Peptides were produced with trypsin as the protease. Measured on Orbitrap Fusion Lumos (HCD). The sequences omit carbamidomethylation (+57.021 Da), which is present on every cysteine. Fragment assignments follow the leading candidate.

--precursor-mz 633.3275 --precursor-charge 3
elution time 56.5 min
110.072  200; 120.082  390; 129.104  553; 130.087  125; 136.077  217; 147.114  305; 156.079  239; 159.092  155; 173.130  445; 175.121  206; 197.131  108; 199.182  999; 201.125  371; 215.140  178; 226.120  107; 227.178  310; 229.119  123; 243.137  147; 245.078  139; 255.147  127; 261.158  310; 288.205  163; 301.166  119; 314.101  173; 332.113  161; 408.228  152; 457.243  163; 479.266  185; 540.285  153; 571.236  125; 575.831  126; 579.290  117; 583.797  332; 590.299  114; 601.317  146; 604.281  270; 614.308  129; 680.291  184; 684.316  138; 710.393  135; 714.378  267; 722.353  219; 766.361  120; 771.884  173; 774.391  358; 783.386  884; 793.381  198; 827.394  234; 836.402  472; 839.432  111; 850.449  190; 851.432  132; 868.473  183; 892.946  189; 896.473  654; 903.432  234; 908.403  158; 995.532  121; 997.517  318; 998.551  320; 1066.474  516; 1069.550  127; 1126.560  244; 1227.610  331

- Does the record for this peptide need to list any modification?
  Negative.

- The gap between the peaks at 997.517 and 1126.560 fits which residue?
  Taking the difference yields 129.043, in agreement with glutamate (E), residue mass 129.043.

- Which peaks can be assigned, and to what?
  y1 = 147.114, y2 = 261.158, y3 = 408.228, y4 = 479.266, y6 = 722.353, y7 = 850.449, y8 = 997.517, y9 = 1126.560, y10 = 1227.610, y10^2+ = 614.308, y13^2+ = 771.884, y14^2+ = 836.402, y15^2+ = 892.946, b2 = 227.178, y1-18 = 129.104, y1-17 = 130.087, y5-18 = 590.299, y14-18^2+ = 827.394, a2 = 199.182, internal EDS-18 = 314.101, internal EDS = 332.113, Imm-F = 120.082

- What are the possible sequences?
  LLEDSLTEFKNEAFNK
P(correct): 99%